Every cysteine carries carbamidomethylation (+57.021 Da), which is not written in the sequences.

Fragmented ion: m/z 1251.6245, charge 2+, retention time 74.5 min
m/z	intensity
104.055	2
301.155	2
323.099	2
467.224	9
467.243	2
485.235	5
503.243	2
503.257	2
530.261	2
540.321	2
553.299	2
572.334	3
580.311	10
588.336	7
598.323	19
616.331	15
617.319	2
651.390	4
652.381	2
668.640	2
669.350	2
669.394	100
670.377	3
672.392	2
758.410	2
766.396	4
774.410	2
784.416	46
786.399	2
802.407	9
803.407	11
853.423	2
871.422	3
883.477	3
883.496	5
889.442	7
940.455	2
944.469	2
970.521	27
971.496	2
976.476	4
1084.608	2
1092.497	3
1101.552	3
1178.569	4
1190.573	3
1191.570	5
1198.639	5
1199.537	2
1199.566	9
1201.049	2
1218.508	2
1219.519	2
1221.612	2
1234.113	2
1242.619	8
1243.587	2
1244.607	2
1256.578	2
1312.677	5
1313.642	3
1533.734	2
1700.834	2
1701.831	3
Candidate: AGATTTIWSSDVNDISVDPPTNLK
Chance of being right: 0.99
Close rivals: none in contention
Modified residues: none
Chemical formula: C108H172N28O40
Theoretical neutral mass: 2501.2286 Da
Error: +2.4 ppm
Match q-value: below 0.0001
Precursor neutral mass: 2501.234 Da
What each peak is:
104.055	2	?
301.155	2	b(4)
323.099	2	?
467.224	9	?
467.243	2	?
485.235	5	b(6)-H2O
503.243	2	b(6)
503.257	2	?
530.261	2	?
540.321	2	?
553.299	2	?
572.334	3	y(5)
580.311	10	?
588.336	7	a(7)
598.323	19	b(7)-H2O
616.331	15	b(7)
617.319	2	?
651.390	4	y(6)-H2O
652.381	2	?
668.640	2	?
669.350	2	?
669.394	100	y(6)
670.377	3	?
672.392	2	?
758.410	2	?
766.396	4	?
774.410	2	a(8)
784.416	46	y(7)
786.399	2	?
802.407	9	b(8)
803.407	11	?
853.423	2	?
871.422	3	b(9)-H2O
883.477	3	?
883.496	5	y(8)
889.442	7	b(9)
940.455	2	?
944.469	2	?
970.521	27	y(9)
971.496	2	?
976.476	4	b(10)
1084.608	2	?
1092.497	3	?
1101.552	3	y(20)²⁺
1178.569	4	?
1190.573	3	b(12)
1191.570	5	?
1198.639	5	y(11)
1199.537	2	?
1199.566	9	?
1201.049	2	?
1218.508	2	?
1219.519	2	?
1221.612	2	?
1234.113	2	?
1242.619	8	precursor-H2O²⁺
1243.587	2	?
1244.607	2	?
1256.578	2	?
1312.677	5	y(12)
1313.642	3	?
1533.734	2	?
1700.834	2	y(16)
1701.831	3	y(16)+i

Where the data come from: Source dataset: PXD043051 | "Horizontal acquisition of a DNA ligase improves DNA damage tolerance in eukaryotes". Species of origin: Adineta vaga. Experimental condition: material: whole animal soluble protein extract. Protease used: trypsin. The instrument used was timsTOF Pro.